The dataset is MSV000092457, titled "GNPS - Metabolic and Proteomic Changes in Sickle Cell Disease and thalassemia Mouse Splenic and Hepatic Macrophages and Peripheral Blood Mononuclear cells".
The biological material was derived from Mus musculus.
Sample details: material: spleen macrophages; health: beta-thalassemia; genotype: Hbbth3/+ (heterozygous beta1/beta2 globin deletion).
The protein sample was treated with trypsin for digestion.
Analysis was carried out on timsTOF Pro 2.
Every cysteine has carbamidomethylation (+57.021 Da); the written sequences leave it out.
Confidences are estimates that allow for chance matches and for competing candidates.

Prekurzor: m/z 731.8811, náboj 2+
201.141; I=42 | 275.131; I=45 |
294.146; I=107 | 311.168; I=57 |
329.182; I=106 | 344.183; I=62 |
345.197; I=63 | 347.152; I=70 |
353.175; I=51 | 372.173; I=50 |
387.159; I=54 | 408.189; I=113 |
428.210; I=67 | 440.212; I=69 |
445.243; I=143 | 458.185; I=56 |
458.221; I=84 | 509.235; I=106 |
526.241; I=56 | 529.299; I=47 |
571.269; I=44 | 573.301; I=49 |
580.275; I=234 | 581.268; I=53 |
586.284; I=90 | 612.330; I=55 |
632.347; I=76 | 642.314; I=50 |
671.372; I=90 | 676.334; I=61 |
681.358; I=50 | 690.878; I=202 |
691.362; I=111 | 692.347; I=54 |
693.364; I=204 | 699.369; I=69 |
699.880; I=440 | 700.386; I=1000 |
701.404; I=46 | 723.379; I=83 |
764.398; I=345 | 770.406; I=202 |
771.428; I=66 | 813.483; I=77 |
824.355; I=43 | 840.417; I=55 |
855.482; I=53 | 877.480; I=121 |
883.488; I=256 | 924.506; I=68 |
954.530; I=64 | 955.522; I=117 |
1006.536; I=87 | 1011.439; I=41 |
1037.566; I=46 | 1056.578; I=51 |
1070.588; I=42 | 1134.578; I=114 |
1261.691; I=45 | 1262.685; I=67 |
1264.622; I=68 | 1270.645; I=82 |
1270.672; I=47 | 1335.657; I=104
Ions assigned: 699.880 (p-CH4SO^2), 764.398 (y7), 883.488 (b8), 580.275 (y5), 693.364 (y6), 770.406 (b7), 445.243 (y4-CH4SO), 877.480 (y8), 1134.578 (y10), 408.189 (y3), 294.146 (y2), 329.182 (b3), 509.235 (y4), 586.284 (b5), 671.372 (a6), 458.221 (b4), 723.379 (p-NH3^2), 813.483 (y8-CH4SO), 440.212 (b4-H2O), 699.369 (b6), 954.530 (b9), 676.334 (y6-NH3), 311.168 (b3-H2O), 458.185 (internal AEEQ), 681.358 (b6-H2O), 1037.566 (b10-H2O), 1070.588 (y10-CH4SO)
Peptide call: KAEEQLALATNM(ox)K
Conf.: 0.99
Close rivals: none
Mods: oxidation on M12
Elemental formula: C61H107N17O22S
Precursor error: -1.4 ppm
Matched intensity: 51%
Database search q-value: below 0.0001
From protein: Neutrophil cytosol factor 2 (Ncf2, O70145)
Location: 139-151
Organism: Mus musculus
Stretches of unproven order: K1-E3, M12-K13